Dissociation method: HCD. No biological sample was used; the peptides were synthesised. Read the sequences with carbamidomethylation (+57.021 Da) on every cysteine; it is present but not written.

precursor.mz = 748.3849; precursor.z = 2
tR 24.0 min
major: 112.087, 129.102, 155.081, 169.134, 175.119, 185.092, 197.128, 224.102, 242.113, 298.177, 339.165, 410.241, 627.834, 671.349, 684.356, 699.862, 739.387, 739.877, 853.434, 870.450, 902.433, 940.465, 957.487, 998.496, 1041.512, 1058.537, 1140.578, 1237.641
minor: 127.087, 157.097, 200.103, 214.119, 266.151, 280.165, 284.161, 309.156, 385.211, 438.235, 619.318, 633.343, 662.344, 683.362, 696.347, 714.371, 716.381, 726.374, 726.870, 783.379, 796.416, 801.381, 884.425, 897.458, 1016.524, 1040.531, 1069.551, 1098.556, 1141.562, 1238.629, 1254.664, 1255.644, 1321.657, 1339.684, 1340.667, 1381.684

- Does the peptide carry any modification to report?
  Modifications to report: none.

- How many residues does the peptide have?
  Its length is 14 residues.

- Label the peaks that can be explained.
  imm(R-NH3) = 112.087 | a2 = 127.087 | internal-GV-CO = 129.102 | b2 = 155.081 | internal-GV = 157.097 | internal-PV-CO = 169.134 | y1 = 175.119 | internal-SP = 185.092 | internal-PV = 197.128 | a3 = 214.119 | b3-H2O = 224.102 | b3 = 242.113 | internal-SPV-H2O = 266.151 | internal-PVT-H2O = 280.165 | internal-SPV = 284.161 | internal-PVT = 298.177 | b4 = 339.165 | internal-SPVT = 385.211 | a5 = 410.241 | b5 = 438.235 | y11-NH3(2+) = 619.318 | y11(2+) = 627.834 | y5-NH3 = 633.343 | y12-H2O(2+) = 662.344 | y12(2+) = 671.349 | y13(2+) = 699.862 | p-H2O(2+) = 739.387 | p-NH3(2+) = 739.877 | y6-NH3 = 796.416 | y7-NH3 = 853.434 | y7 = 870.450 | y8-NH3 = 940.465 | y8 = 957.487 | y9-H2O = 1040.531 | y9-NH3 = 1041.512 | y9 = 1058.537 | y10-NH3 = 1140.578 | y11-NH3 = 1237.641 | y11 = 1254.664 | b13 = 1321.657 | y13-NH3 = 1381.684

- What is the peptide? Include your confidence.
  - PGSPVTSGYYGVRR, probability 0.99

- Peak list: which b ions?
  b2, b3, b4, b5 and b13.

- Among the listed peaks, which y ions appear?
  y1, y7, y8, y9, y11, y12 and y13.